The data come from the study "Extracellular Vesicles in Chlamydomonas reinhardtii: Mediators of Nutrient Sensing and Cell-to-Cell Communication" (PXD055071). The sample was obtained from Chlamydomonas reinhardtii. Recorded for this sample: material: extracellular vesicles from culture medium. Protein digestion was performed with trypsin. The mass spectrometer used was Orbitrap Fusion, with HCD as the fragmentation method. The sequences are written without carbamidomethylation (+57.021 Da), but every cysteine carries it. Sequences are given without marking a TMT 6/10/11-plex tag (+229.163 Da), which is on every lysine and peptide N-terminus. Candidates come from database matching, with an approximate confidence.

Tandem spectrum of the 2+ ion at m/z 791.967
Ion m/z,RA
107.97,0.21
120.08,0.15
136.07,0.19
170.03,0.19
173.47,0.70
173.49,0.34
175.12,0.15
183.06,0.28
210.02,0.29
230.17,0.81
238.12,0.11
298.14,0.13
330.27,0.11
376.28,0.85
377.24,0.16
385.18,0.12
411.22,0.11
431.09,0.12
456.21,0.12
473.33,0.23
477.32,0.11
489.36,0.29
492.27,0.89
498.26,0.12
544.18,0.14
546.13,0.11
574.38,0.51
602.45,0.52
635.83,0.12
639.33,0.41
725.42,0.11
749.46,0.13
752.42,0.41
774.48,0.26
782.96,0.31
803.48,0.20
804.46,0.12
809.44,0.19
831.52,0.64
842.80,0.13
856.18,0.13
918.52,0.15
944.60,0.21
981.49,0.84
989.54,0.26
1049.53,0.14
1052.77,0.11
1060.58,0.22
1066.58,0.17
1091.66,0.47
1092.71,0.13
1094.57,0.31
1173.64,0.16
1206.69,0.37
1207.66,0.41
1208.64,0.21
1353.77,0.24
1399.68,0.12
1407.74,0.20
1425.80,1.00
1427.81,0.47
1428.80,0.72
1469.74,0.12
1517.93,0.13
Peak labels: 376.28 (y1+), 489.36 (y2+), 602.45 (y3+), 774.48 (y5+), 831.52 (y6+), 944.60 (y7+), 1091.66 (y8+), 1206.69 (y9+), 377.24 (b1+), 492.27 (b2+), 639.33 (b3+), 752.42 (b4+), 809.44 (b5+), 981.49 (b7+), 1094.57 (b8+), 1207.66 (b9+), 1066.58 (a8+), 782.96 (parent-H2O++), 120.08 (imm F), 230.17 (tag ion)
Sequence: FDFLGGDIIK
Est. probability: 0.99
Close rivals: none close
Elemental formula: C70[13C]8H121N13[15N]2O19
Calculated monoisotopic mass: 1581.9172 Da
Bond coverage: 8 of 9
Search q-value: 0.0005
From protein: Aminomethyltransferase (CHLRE_03g193750v5, A0A2K3DYI9)
Residues: 311-320